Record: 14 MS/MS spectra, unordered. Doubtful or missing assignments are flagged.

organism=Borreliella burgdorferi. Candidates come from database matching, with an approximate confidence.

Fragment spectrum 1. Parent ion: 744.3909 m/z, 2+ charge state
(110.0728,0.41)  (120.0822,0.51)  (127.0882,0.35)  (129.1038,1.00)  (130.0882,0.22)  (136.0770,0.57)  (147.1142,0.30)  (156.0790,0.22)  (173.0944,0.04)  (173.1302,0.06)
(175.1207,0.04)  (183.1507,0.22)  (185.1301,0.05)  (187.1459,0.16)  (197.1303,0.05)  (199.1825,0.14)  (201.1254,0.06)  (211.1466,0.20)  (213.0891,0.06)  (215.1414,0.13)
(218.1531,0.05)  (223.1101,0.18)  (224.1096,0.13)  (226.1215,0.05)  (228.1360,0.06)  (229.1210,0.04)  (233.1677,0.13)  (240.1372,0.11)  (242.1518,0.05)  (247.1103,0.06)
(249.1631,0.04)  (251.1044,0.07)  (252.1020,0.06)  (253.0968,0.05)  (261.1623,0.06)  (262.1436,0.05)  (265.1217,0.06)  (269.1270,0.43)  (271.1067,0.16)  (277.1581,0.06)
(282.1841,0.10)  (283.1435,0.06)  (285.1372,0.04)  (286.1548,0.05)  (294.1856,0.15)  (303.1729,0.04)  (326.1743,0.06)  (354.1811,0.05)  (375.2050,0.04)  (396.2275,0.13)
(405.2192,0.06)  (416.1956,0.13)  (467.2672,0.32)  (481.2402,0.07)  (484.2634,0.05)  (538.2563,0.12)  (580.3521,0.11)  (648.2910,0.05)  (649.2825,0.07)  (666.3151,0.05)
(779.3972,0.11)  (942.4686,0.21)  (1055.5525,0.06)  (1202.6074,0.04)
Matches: no reliable match

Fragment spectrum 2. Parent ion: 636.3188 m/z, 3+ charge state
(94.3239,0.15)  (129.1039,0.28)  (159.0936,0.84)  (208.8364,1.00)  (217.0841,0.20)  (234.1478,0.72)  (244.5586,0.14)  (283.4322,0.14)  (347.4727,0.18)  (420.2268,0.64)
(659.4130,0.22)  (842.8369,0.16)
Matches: not identified

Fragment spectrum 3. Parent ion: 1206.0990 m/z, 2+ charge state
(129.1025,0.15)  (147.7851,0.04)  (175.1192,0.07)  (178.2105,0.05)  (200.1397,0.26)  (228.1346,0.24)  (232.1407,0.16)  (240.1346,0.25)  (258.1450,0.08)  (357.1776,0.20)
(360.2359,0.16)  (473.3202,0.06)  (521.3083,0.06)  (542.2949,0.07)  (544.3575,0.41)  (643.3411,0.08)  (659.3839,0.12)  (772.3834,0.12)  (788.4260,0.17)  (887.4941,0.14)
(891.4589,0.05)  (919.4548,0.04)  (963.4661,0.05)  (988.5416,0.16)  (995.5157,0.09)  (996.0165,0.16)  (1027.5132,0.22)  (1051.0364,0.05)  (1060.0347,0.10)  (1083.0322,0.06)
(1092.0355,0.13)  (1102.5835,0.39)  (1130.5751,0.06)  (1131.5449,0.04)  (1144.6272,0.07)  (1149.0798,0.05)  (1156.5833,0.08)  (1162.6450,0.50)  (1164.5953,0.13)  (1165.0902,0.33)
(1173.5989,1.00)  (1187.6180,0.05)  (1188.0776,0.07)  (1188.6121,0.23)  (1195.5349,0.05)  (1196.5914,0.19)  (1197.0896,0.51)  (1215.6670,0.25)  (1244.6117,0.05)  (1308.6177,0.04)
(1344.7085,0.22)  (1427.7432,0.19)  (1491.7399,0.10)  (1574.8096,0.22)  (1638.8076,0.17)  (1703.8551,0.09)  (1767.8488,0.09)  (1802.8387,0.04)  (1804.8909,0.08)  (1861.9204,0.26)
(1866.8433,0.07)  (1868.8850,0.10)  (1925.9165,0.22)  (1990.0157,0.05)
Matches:
  NIEKGTEFM[Oxidation]EINTVEDAIKGR picked at isotope +1 - 99%
Mods: oxidation on M9
Molecular formula: C102H168N28O37S
Peak labels: 1173.5989 [precursor-CH4SO++]; 1197.0896 [precursor-NH3++]; 544.3575 [y5+]; 1102.5835 [y10+]; 1861.9204 [y17-CH4SO+]; 200.1397 [a2+]; 1215.6670 [y11+]; 240.1346 [EK-H2O internal]; 228.1346 [b2+]; 1925.9165 [y17+]; 1344.7085 [y12+]; 1574.8096 [y14-CH4SO+]; 1027.5132 [y18++]; 357.1776 [b3+]; 1427.7432 [y13-CH4SO+]; 1196.5914 [precursor-H2O++]; 788.4260 [y7+]; 1638.8076 [y14+]; 360.2359 [y3+]; 996.0165 [y18-CH4SO++ isotope]; 988.5416 [y9+]; 232.1407 [y2+]; 887.4941 [y8+]; 1092.0355 [y19++]; 659.3839 [y6+]; 772.3834 [b7+]; 1491.7399 [y13+]; 1060.0347 [y19-CH4SO++]; 995.5157 [y18-CH4SO++]; 1703.8551 [y15-CH4SO+]; 1767.8488 [y15+]; 258.1450 [EK internal]; 1804.8909 [y16-CH4SO+]; 643.3411 [b6+]; 542.2949 [b5+]; 1866.8433 [b16+]; 175.1192 [y1+]; 1083.0322 [y19-H2O++]; 473.3202 [y4+]; 1195.5349 [b10+]; 1244.6117 [b11-CH4SO+]; 891.4589 [a8+]; 1990.0157 [y18-CH4SO+]; 963.4661 [y17++]; 919.4548 [b8+]; 1802.8387 [b16-CH4SO+]; 1131.5449 [b10-CH4SO+]; 1308.6177 [b11+]

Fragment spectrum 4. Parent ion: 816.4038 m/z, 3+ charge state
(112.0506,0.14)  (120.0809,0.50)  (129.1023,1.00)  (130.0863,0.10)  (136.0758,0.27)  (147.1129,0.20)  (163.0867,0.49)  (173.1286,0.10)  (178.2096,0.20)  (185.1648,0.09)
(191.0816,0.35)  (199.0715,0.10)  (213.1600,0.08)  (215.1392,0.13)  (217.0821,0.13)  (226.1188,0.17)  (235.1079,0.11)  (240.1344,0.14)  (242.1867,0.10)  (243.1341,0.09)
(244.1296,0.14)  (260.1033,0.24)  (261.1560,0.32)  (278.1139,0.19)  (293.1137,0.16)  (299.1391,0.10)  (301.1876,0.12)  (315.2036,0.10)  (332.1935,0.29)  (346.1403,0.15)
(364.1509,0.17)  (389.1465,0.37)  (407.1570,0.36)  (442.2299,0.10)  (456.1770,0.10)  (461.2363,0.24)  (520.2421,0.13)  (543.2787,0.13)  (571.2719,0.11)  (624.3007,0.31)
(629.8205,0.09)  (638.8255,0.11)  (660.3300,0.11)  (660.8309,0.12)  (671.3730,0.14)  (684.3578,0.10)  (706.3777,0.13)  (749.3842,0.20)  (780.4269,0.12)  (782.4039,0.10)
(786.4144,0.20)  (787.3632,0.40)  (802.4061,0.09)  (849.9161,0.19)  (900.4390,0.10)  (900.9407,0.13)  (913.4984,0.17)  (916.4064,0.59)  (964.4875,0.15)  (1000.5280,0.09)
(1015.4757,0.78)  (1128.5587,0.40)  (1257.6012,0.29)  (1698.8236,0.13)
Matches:
  [Acetyl]-FSEIKTPSEKEIVEYYEANK picked at isotope +1 - 65%
  FSEIK[Acetyl]TPSEKEIVEYYEANK picked at isotope +1 - 30%
Peak labels for the leading candidate: 129.1023 [y1-H2O+]; 1015.4757 [y8+]; 916.4064 [y7+]; 120.0809 [immonium F]; 1128.5587 [y9+]; 787.3632 [y6+]; 261.1560 [y2+]; 624.3007 [y5+]; 332.1935 [y3+]; 1257.6012 [y10+]; 136.0758 [immonium Y]; 461.2363 [y4+]; 147.1129 [y1+]; 849.9161 [y14++]; 364.1509 [YEA internal]; 293.1137 [EY internal]; 346.1403 [YEA-H2O internal]; 964.4875 [y16++]; 244.1296 [y2-NH3+]; 215.1392 [EI-CO internal]; 1698.8236 [y14+]; 217.0821 [SE internal]; 900.9407 [y15++ isotope]; 571.2719 [PSEKE internal]; 900.4390 [y15++]; 199.0715 [SE-H2O internal]; 442.2299 [PSEK internal]; 242.1867 [IK internal]; 456.1770 [EYY internal]; 684.3578 [PSEKEI internal]; 130.0863 [y1-NH3+]; 243.1341 [EI internal]; 185.1648 [IV-CO internal]; 213.1600 [IV internal]

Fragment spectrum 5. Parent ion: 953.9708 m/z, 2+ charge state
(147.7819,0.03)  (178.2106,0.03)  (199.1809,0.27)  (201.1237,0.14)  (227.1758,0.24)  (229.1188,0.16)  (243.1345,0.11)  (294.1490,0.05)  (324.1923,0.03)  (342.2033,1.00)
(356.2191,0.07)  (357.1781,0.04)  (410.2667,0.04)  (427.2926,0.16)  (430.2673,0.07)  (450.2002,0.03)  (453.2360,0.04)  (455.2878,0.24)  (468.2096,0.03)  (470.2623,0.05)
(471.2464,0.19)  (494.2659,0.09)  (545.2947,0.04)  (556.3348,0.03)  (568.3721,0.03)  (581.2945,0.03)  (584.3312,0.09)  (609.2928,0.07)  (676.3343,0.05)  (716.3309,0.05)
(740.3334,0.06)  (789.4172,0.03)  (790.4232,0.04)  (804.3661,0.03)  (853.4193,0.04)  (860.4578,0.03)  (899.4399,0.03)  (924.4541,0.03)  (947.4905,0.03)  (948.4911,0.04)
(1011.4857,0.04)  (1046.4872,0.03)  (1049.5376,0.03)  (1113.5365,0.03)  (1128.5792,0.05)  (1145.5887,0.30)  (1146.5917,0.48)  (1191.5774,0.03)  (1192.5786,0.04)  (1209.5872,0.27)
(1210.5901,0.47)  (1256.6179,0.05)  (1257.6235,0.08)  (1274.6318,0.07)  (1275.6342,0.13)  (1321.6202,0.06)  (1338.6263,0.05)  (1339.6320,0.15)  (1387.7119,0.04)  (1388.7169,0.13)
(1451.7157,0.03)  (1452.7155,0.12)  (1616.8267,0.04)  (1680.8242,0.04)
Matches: no reliable match

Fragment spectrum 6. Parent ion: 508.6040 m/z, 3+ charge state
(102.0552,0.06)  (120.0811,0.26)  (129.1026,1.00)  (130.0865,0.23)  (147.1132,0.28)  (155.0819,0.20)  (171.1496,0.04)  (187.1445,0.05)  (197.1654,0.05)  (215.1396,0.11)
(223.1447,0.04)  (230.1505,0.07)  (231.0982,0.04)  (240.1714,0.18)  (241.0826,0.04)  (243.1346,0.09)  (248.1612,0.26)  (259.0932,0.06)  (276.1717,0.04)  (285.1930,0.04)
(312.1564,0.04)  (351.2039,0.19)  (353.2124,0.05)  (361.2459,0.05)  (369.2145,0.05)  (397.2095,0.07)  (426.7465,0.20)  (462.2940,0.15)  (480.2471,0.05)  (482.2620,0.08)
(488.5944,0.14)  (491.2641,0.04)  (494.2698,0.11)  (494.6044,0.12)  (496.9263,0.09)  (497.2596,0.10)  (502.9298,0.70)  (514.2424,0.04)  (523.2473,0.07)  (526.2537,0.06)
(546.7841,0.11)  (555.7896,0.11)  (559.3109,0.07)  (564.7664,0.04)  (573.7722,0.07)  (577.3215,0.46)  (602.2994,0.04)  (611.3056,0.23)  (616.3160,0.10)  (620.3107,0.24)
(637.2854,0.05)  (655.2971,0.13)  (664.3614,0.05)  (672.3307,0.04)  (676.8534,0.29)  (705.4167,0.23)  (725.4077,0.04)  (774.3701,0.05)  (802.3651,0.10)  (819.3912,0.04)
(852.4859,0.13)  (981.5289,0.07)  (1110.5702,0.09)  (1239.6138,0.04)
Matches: no confident match

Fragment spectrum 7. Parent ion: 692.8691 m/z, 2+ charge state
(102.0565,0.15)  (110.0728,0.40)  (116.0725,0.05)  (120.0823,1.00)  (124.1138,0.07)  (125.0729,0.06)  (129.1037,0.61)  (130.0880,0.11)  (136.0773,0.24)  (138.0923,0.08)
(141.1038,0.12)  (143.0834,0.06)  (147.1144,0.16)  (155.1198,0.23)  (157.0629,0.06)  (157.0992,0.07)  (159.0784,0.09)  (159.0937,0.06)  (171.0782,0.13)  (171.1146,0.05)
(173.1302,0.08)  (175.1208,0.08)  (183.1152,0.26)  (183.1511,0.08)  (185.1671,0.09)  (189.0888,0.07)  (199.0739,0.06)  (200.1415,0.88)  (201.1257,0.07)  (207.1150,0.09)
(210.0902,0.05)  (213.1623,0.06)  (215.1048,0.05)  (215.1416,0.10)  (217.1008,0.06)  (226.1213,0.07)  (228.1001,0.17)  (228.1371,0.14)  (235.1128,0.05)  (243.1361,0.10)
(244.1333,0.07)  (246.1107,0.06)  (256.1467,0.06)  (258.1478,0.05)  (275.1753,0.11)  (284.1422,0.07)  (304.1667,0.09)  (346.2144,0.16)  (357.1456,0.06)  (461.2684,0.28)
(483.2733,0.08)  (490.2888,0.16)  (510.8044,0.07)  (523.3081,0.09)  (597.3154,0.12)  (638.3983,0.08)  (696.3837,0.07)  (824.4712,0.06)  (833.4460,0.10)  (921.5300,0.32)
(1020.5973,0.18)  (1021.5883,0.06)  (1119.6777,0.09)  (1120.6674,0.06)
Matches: no reliable match

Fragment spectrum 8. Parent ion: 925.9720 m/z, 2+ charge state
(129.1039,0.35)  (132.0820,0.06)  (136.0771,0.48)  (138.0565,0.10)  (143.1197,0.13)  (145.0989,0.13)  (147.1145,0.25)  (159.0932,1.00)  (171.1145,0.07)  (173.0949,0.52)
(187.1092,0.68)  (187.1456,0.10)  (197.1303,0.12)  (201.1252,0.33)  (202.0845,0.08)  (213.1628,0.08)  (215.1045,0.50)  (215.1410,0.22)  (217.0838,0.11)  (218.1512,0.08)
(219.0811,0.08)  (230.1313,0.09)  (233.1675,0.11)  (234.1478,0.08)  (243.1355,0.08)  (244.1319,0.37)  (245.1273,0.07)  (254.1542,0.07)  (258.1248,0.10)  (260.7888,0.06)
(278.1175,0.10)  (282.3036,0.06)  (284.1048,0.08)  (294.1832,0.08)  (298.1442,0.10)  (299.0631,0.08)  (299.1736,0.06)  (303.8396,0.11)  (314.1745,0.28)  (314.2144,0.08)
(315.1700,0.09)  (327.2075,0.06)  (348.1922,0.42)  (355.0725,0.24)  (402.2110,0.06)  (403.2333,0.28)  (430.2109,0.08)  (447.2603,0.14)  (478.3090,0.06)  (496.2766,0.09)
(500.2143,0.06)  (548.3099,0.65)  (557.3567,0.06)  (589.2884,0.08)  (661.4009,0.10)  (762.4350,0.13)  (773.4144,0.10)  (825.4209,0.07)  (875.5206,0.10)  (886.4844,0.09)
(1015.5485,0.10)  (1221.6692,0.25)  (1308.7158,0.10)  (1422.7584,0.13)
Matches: not identified

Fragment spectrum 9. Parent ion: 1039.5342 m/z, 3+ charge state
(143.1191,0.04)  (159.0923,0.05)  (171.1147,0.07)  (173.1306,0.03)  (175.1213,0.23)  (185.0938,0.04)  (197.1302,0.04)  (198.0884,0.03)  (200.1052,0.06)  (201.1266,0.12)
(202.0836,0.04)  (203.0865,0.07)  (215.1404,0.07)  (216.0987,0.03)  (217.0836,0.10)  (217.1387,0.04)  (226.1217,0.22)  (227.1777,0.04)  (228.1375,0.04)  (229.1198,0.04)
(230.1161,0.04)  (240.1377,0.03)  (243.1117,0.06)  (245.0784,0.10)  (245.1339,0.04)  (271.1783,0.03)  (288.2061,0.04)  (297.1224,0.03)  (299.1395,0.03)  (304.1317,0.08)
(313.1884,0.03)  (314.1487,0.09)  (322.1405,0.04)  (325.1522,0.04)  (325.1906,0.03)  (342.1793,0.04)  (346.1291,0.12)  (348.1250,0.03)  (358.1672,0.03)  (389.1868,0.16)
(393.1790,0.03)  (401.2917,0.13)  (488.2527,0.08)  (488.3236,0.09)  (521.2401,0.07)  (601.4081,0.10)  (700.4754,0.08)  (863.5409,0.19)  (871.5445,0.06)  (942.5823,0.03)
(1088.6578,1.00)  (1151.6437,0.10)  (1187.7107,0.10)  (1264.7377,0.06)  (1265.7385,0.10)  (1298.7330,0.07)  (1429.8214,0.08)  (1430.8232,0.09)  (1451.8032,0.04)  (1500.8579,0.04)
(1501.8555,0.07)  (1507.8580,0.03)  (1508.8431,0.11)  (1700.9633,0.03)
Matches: none found

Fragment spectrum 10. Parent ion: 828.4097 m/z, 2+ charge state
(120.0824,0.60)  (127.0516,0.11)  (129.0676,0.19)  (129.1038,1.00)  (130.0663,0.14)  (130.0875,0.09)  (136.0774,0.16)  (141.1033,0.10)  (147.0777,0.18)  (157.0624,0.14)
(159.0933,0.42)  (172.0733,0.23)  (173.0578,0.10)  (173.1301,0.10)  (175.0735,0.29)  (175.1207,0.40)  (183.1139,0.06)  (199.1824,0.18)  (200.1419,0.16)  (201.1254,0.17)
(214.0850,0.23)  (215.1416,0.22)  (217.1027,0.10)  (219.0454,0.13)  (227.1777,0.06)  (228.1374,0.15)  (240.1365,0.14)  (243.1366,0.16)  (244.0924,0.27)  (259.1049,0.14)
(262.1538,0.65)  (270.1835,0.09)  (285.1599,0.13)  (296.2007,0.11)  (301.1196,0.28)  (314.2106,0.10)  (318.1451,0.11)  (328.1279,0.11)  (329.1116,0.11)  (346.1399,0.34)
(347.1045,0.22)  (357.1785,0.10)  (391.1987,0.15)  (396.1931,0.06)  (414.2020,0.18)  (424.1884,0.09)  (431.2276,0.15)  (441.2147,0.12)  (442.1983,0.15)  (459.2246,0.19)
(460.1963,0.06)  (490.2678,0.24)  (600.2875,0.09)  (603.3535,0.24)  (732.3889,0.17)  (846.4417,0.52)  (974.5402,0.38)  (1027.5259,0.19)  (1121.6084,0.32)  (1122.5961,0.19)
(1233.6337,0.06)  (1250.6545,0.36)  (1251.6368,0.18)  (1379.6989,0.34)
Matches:
  C[Carbamidomethyl]LEEFKNEIVESR picked at isotope +3 - 99%
Mods: carbamidomethylation on C1
Molecular formula: C70H113N19O25S
Peak labels: 262.1538 [y2+]; 120.0824 [immonium F]; 846.4417 [y7+]; 175.1207 [y1+]; 974.5402 [y8+]; 1250.6545 [y10+]; 1379.6989 [y11+]; 1121.6084 [y9+]; 603.3535 [y5+]; 490.2678 [y4+]; 1122.5961 [y9+ isotope]; 391.1987 [y3+]; 357.1785 [NEI internal]; 1233.6337 [y10-NH3+]

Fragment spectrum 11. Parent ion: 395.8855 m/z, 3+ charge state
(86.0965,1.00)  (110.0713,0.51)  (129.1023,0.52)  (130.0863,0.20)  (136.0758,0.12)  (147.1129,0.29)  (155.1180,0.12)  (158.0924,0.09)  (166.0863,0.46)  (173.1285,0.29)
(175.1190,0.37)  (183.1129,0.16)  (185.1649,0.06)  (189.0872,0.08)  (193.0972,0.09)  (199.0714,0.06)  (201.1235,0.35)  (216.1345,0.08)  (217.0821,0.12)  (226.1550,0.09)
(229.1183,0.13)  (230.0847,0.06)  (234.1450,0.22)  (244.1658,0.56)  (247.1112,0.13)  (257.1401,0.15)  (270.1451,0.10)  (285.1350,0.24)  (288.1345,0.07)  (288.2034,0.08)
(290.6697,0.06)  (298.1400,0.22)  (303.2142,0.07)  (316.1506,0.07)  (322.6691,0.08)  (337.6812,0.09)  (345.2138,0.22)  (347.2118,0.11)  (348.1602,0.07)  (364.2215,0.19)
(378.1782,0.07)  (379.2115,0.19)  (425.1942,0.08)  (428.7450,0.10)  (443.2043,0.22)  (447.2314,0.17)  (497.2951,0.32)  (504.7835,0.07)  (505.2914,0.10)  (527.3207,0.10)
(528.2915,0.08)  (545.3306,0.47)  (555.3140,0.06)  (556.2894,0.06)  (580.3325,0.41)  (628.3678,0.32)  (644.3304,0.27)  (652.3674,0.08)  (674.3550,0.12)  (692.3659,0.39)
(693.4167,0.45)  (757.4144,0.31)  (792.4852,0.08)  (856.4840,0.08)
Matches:
  IDTVIM[Oxidation]GHKR - 99%
Mods: oxidation on M6
Molecular formula: C50H88N16O15S
Peak labels: 86.0965 [immonium L/I]; 110.0713 [immonium H]; 693.4167 [y6-CH4SO+]; 580.3325 [y5-CH4SO+]; 175.1190 [y1+]; 201.1235 [a2+]; 497.2951 [y4+]; 757.4144 [y6+]; 644.3304 [y5+]; 298.1400 [DTV-H2O internal]; 379.2115 [y6++]; 229.1183 [b2+]; 347.2118 [y6-CH4SO++]; 428.7450 [y7++]; 158.0924 [y1-NH3+]; 792.4852 [y7-CH4SO+]; 322.6691 [y5++]; 856.4840 [y7+]; 316.1506 [DTV internal]; 303.2142 [y2+]; 290.6697 [y5-CH4SO++]

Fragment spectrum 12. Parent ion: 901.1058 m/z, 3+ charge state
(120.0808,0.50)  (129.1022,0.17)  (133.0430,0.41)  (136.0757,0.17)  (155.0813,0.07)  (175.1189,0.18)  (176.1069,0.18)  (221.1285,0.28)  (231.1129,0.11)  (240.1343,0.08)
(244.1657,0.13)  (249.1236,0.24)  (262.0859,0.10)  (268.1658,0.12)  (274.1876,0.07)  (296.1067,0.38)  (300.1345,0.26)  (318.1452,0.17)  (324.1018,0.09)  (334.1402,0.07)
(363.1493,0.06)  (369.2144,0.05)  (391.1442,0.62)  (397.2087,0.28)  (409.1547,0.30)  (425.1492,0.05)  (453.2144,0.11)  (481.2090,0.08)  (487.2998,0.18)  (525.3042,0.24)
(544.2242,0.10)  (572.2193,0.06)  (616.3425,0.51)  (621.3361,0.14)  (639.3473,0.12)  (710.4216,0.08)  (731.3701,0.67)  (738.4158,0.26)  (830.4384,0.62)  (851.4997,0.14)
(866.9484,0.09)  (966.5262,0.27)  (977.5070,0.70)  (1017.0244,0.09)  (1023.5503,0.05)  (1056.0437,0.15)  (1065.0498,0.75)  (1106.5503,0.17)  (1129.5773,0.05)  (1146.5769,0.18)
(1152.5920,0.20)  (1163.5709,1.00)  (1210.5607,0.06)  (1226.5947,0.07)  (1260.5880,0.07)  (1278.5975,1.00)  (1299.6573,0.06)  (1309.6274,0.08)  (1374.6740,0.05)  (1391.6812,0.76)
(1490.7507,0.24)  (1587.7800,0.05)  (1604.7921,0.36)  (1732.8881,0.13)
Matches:
  FTC[Carbamidomethyl]YPGLEKNVLDGEFVDENVVR picked at isotope +1 - 99%
Mods: carbamidomethylation on C3
Molecular formula: C120H182N30O39S
Peak labels: 1163.5709 [y10+]; 1278.5975 [y11+]; 1391.6812 [y12+]; 1065.0498 [y19++]; 977.5070 [y8+]; 731.3701 [y6+]; 391.1442 [b3-H2O+]; 830.4384 [y7+]; 616.3425 [y5+]; 120.0808 [immonium F]; 133.0430 [immonium C(cam)]; 296.1067 [C[Carbamidomethyl]Y-CO internal]; 1604.7921 [y14+]; 409.1547 [b3+]; 221.1285 [a2+]; 397.2087 [PGLE internal]; 249.1236 [b2+]; 1490.7507 [y13+]; 525.3042 [PGLEK internal]; 487.2998 [y4+]; 175.1189 [y1+]; 1146.5769 [y20++]; 1106.5503 [y9+]; 318.1452 [YPG internal]; 136.0757 [immonium Y]; 1056.0437 [y19-H2O++]; 1732.8881 [y15+]; 639.3473 [PGLEKN internal]; 268.1658 [PGL internal]; 231.1129 [b2-H2O+]; 262.0859 [TC[Carbamidomethyl] internal]; 544.2242 [a4+]; 866.9484 [y15++]; 324.1018 [C[Carbamidomethyl]Y internal]; 1309.6274 [b11+]; 155.0813 [PG internal]; 334.1402 [GEF internal]; 1226.5947 [y21++]; 274.1876 [y2+]; 1260.5880 [y11-H2O+]; 1210.5607 [b10+]; 572.2193 [b4+]; 1587.7800 [y14-NH3+]; 425.1492 [TC[Carbamidomethyl]Y internal]

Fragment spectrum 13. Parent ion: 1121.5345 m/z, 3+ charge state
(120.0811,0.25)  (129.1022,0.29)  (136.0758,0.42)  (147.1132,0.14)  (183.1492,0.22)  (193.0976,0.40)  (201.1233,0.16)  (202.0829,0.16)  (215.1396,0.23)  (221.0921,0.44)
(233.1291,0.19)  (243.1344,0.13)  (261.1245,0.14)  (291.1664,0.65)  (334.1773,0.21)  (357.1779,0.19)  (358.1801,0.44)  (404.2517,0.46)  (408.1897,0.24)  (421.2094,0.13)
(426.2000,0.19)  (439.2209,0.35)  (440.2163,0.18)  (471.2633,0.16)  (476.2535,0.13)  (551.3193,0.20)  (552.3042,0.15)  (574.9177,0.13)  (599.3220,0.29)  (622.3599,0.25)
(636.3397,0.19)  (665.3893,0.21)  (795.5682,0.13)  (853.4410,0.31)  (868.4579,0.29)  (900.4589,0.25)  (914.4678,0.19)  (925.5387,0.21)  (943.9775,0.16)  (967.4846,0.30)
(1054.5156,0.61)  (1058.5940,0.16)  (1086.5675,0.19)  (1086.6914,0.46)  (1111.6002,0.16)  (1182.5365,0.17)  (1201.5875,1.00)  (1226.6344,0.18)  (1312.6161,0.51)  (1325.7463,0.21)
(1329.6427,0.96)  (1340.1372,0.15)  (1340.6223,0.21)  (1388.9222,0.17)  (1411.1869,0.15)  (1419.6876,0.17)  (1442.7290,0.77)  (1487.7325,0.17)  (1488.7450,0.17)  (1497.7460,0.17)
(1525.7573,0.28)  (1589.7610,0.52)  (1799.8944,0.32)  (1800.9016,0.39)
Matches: unassigned

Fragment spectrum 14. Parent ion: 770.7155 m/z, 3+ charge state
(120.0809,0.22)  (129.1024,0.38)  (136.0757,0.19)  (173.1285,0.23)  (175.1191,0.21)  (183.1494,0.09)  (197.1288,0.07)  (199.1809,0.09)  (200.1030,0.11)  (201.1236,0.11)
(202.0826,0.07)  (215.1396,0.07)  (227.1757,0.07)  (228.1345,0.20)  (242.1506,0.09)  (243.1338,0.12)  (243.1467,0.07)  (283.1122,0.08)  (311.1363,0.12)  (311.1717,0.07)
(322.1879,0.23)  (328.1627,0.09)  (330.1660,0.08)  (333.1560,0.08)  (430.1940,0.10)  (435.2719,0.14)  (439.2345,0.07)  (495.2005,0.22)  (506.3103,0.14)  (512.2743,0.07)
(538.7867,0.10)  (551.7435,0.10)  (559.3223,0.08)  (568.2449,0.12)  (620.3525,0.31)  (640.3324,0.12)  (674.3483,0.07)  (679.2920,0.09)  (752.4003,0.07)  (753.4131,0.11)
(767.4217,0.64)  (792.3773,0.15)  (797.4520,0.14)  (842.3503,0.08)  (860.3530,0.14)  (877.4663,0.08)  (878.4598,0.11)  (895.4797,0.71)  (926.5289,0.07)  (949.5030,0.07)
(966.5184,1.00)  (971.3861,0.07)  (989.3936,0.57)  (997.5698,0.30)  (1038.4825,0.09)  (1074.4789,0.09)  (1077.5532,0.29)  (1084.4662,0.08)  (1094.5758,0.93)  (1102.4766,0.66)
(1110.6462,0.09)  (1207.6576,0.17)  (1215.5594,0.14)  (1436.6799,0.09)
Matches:
  M[Oxidation]YKEYEELIQAQFNAIFR picked at isotope +1 - 99%
Mods: oxidation on M1
Molecular formula: C106H157N25O31S
Peak labels: 966.5184 [y8+]; 1094.5758 [y9+]; 895.4797 [y7+]; 1102.4766 [b8+]; 767.4217 [y6+]; 989.3936 [b7+]; 620.3525 [y5+]; 1077.5532 [y9-NH3+]; 322.1879 [y2+]; 120.0809 [immonium F]; 495.2005 [b7++]; 175.1191 [y1+]; 136.0757 [immonium Y]; 1207.6576 [y10+]; 435.2719 [y3+]; 506.3103 [y4+]; 860.3530 [b6+]; 1215.5594 [b9+]; 568.2449 [b4+]; 243.1338 [EL internal]; 878.4598 [y7-NH3+]; 200.1030 [QA internal]; 551.7435 [b8++]; 242.1506 [IQ internal]; 1074.4789 [a8+]; 1038.4825 [b8-CH4SO+]; 328.1627 [QAQ internal]; 199.1809 [LI-CO internal]; 333.1560 [FNA internal]; 1084.4662 [b8-H2O+]; 283.1122 [a2+]; 971.3861 [b7-H2O+]; 227.1757 [LI internal]; 215.1396 [EL-CO internal]